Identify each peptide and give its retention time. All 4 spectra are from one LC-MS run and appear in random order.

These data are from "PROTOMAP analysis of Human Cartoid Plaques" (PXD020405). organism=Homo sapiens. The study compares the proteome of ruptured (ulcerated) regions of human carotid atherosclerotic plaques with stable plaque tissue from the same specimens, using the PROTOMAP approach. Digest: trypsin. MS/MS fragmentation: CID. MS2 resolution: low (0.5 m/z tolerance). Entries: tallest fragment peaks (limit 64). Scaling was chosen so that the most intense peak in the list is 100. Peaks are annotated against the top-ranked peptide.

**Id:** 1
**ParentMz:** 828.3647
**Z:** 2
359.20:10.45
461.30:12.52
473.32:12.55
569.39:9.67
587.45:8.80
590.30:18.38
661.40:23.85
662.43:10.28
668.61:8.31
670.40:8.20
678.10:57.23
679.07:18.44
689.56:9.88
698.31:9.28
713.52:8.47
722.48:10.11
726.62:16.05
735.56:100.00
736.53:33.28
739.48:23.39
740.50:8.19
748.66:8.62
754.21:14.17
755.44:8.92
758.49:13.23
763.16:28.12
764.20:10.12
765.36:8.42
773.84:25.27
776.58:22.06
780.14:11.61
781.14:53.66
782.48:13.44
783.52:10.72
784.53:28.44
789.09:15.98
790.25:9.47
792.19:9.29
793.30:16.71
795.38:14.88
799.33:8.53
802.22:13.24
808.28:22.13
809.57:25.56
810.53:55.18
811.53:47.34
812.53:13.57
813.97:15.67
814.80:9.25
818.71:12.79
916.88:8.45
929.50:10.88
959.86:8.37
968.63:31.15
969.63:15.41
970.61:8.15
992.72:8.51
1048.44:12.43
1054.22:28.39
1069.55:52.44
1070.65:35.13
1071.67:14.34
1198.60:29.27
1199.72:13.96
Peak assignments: 461.30 = y4+ | 590.30 = y5+ | 661.40 = y6+ | 662.43 = y6+ M+1 | 670.40 = b6-H2O+ | 678.10 = y11++ | 735.56 = y12++ | 968.63 = y8+ | 969.63 = y8+ M+1 | 1048.44 = b9-H2O+ | 1069.55 = y9+ | 1070.65 = y9+ M+1 | 1198.60 = y10+ | 1199.72 = y10+ M+1
Top hit: ADDK[+27.9949]ETC[+57.0215]FAEEGKK
Confidence: 0.85
Not ruled out: none in contention
RT: 54.3 min

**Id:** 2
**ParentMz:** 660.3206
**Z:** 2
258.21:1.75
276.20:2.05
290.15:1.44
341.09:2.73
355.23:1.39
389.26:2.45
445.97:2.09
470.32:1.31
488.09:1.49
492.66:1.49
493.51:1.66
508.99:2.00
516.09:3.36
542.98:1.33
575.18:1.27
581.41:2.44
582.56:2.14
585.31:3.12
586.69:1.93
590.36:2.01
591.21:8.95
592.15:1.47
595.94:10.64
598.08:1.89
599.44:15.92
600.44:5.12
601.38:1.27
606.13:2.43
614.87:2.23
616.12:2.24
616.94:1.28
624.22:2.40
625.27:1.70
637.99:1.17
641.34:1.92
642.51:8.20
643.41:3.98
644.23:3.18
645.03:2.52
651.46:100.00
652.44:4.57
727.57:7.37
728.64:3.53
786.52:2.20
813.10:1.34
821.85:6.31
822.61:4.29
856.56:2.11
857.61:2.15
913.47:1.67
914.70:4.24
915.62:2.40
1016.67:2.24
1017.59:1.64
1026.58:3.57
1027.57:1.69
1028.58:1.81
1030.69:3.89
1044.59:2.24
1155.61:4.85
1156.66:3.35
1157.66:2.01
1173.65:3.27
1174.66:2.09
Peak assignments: 276.20 = y2+ | 389.26 = y3+ | 581.41 = y5-H2O+ | 595.94 = y9++ | 599.44 = y5+ | 600.44 = y5+ M+1 | 651.46 = p-H2O++ | 727.57 = y6+ | 728.64 = y6+ M+1 | 856.56 = y7+ | 1016.67 = a8+ | 1026.58 = b8-H2O+ | 1030.69 = y8+ | 1044.59 = b8+ | 1155.61 = b9-H2O+
Top hit: EC[+57.0215]C[+71.0371]EKPLLEK
Confidence: 0.90
Not ruled out: none in contention
RT: 33.7 min

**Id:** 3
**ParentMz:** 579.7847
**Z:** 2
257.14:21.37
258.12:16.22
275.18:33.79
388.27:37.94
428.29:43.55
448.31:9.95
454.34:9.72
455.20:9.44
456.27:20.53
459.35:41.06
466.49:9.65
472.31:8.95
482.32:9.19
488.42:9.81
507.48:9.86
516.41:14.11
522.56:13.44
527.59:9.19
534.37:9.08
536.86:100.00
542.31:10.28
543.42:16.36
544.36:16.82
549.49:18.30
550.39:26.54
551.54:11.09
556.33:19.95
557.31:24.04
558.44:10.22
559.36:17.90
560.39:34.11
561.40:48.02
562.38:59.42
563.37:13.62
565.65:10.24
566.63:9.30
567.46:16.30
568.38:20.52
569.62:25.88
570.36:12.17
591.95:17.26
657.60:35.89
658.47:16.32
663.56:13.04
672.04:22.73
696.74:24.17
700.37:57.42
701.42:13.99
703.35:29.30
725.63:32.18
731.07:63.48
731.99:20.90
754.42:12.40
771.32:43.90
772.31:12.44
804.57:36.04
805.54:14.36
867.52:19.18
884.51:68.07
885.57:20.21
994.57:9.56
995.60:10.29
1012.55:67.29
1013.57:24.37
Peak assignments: 257.14 = y2-H2O+ | 275.18 = y2+ | 388.27 = y3+ | 428.29 = a4+ | 456.27 = b4+ | 459.35 = y4+ | 556.33 = y5-H2O+ | 557.31 = y5-NH3+ or a5+ | 700.37 = b6+ | 701.42 = b6+ M+1 | 703.35 = y6+ | 754.42 = b7-NH3+ | 771.32 = b7+ | 772.31 = b7+ M+1 | 884.51 = b8+ | 885.57 = b8+ M+1 | 994.57 = b9-H2O+ | 1012.55 = b9+ | 1013.57 = b9+ M+1
Top hit: LNDLEDALQQ
Confidence: 0.99
Not ruled out: none in contention
RT: 94.1 min

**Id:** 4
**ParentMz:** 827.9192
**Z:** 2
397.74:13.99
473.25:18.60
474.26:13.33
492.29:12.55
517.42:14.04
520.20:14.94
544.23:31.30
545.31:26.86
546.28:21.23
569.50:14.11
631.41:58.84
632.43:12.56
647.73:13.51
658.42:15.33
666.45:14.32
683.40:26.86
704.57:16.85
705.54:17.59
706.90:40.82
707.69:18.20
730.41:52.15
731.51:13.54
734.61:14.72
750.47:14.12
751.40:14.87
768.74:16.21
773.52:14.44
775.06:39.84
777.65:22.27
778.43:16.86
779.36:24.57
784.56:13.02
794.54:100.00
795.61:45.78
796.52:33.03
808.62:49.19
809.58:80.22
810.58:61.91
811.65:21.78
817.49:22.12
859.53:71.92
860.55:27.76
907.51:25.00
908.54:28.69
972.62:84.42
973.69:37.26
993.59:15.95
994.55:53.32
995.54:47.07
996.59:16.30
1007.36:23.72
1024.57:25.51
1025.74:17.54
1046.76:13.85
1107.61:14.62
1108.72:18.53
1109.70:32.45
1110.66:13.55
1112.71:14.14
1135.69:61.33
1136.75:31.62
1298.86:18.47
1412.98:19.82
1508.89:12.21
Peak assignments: 492.29 = a4+ | 517.42 = y4+ | 520.20 = b4+ | 631.41 = y5+ | 632.43 = y5+ M+1 | 666.45 = b5-NH3+ | 683.40 = b5+ | 706.90 = y11++ | 730.41 = y6+ | 731.51 = y6+ M+1 | 779.36 = b6-NH3+ | 859.53 = y7+ | 860.55 = y7+ M+1 | 907.51 = b7-H2O+ | 908.54 = b7-NH3+ | 972.62 = y8+ | 973.69 = y8+ M+1 | 1024.57 = b8+ | 1025.74 = b8+ M+1 | 1135.69 = y9+ | 1136.75 = y9+ M+1 | 1298.86 = y10+ | 1508.89 = b12+
Top hit: LENYYLEVNQLEK
Confidence: 0.99
Not ruled out: none in contention
RT: 104.4 min